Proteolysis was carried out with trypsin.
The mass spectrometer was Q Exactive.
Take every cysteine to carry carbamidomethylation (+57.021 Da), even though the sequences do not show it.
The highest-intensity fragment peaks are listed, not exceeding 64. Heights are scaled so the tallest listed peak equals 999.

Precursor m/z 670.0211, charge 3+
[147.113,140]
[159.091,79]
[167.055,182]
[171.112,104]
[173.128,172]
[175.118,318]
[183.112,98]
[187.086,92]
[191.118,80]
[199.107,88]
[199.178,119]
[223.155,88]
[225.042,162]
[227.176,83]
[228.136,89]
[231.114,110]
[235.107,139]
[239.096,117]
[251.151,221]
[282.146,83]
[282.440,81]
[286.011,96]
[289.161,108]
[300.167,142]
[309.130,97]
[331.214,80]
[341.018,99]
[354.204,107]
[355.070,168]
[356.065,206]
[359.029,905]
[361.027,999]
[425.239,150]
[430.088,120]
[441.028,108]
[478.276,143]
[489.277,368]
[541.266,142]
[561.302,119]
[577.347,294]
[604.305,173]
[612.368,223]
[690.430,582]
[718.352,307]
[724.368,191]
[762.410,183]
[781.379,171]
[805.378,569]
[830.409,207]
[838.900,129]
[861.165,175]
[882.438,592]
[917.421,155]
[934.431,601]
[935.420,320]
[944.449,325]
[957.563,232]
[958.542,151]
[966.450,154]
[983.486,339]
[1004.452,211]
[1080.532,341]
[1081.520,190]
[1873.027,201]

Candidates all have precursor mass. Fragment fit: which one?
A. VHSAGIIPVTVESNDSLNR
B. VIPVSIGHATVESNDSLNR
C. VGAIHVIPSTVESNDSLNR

C = VGAIHVIPSTVESNDSLNR. Compare the matched b and y ions: 7 for A, 7 for B and 11 for C.

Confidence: 99%
Assignments: 175.118 is y(1), 289.161 is y(2), 489.277 is y(4), 604.305 is y(5), 718.352 is y(6), 805.378 is y(7), 934.431 is y(8), 228.136 is b(3), 478.276 is b(5), 577.347 is b(6), 690.430 is b(7), 882.438 is y(16)-NH3++, 957.563 is b(10)-H2O